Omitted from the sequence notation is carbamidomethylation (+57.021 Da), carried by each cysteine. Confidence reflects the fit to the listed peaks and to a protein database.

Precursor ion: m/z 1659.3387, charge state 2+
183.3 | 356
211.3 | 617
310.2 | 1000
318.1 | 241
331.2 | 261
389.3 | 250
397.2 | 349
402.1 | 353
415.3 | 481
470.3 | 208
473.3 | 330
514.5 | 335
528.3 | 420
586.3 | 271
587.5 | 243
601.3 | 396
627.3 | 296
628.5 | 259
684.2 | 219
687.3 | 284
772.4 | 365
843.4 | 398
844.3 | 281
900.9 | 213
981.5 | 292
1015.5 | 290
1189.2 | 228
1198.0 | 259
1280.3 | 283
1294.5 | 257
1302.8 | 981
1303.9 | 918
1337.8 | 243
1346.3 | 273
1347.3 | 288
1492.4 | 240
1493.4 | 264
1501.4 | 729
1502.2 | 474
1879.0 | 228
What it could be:
1. GFIPIVSPIGSDGQGNSYNINGDTAAGELAAALK (confidence 0.90)
Modifications: none; Elemental formula: C145H229N39O50; Precursor mass error: +1.6 ppm; Share of listed intensity explained: 40%; Source protein: Acetylglutamate kinase (argB, D6GTX9); Residues: 162-195; Protein's organism: Filifactor alocis; Precursor neutral mass: 3316.663 Da; Order not fixed by the main ion series: G1-I3, P8-I9, S11-D23, T24-A25, G27-E28, A32-K34
Ion assignments: 331.2 = y(3); 402.1 = y(4); 473.3 = y(5); 586.3 = y(6); 772.4 = y(8); 843.4 = y(9); 1015.5 = y(11); 1198.0 = y(25)^2+; 1302.8 = y(27)^2+; 1346.3 = y(28)^2+; 318.1 = b(3); 415.3 = b(4); 528.3 = b(5); 627.3 = b(6); 981.5 = b(10); 397.2 = b(4)-H2O

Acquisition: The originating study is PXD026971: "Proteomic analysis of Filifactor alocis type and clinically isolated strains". Source species: Filifactor alocis. Conditions of this sample: material: cells; medium: fastidious anaerobe agar; time: 3 days; extract: tryptic digest (PreOmics iST). Proteolysis was carried out with trypsin. How were the spectra acquired? On Orbitrap Fusion, using HCD. Low-resolution MS/MS; allow 0.5 m/z on fragment masses.